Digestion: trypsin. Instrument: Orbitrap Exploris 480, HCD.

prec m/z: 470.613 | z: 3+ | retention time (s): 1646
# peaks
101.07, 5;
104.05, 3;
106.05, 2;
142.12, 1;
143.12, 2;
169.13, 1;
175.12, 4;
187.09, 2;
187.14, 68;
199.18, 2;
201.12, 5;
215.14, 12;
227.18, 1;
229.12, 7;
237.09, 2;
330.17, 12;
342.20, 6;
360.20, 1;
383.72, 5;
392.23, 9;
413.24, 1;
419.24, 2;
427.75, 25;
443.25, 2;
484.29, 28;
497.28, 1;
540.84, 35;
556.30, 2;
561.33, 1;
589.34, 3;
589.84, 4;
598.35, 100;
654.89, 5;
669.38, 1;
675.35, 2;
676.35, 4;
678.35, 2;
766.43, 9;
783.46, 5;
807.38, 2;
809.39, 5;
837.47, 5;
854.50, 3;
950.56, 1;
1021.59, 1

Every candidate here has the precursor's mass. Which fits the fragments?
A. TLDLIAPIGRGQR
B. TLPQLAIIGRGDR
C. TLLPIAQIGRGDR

Which one? A, TLDLIAPIGRGQR. The counts of b and y ions that match are 13 for A, 4 for B and 4 for C.

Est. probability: 99%
Identified fragments: [(175.12, "y1"), (360.20, "y3"), (783.46, "y7"), (392.23, "y7++"), (854.50, "y8"), (427.75, "y8++"), (484.29, "y9++"), (540.84, "y10++"), (598.35, "y11++"), (654.89, "y12++"), (215.14, "b2"), (330.17, "b3"), (443.25, "b4"), (556.30, "y5-NH3"), (669.38, "y6-NH3"), (766.43, "y7-NH3"), (383.72, "y7-NH3++"), (837.47, "y8-NH3"), (419.24, "y8-NH3++"), (589.34, "y11-H2O++"), (589.84, "y11-NH3++"), (187.14, "a2"), (199.18, "internal LI-CO"), (201.12, "internal LD-CO"), (227.18, "internal LI"), (229.12, "internal LD"), (342.20, "internal LDL"), (413.24, "internal DLIA"), (101.07, "imm(Q)")]